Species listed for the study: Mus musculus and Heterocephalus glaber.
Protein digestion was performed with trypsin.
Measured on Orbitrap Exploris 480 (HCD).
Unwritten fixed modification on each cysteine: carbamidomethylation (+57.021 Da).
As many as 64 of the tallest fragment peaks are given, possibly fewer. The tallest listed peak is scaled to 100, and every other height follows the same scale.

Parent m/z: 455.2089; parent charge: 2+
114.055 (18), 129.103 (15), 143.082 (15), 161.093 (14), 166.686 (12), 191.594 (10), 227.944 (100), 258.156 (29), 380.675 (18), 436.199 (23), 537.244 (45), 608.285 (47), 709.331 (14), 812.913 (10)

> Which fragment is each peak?
ion	m/z
b1	114.055
y2-H2O	258.156
y3	436.199
y4	537.244
y5	608.285
y6	709.331

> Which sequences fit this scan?
* [Acetyl]-ASTATCTR	0.99

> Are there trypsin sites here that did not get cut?
None were missed.